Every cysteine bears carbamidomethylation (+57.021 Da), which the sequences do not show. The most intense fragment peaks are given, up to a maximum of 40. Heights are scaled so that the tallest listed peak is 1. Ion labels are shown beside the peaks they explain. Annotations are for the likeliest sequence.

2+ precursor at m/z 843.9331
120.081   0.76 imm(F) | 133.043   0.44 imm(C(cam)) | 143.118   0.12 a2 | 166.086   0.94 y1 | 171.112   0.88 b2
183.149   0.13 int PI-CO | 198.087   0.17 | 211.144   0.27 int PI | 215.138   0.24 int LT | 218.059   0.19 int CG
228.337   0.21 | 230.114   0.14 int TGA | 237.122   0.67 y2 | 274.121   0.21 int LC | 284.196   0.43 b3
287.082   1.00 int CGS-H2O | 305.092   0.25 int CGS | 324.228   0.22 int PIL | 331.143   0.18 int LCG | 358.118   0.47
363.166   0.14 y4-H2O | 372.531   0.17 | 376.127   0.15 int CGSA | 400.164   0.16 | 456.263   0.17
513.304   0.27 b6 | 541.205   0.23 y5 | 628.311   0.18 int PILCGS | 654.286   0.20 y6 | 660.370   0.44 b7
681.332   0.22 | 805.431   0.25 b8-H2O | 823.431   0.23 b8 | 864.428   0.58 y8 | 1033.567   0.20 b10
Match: AVLTGAFYPILCGSAF 0.99
Formula: C80H119N17O21S | Calculated mass: 1685.8487 Da | Error: +1.7 ppm | Intensity explained: 86% | From protein: Elongation factor G (fusA, B8H414) | Location: 248-263 | Organism: Caulobacter vibrioides | Order taken from the database: A1-V2, T4-A6, P9-I10, C12-S14

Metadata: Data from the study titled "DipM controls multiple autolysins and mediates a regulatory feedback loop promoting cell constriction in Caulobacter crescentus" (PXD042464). The sample material stems from Caulobacter vibrioides. Sample conditions: strain: NA1000 derivative; material: cells; extract: anti-FLAG co-immunoprecipitation after formaldehyde crosslinking. Protease: trypsin. Peptides were fragmented with HCD and the spectra were recorded on Q Exactive Plus.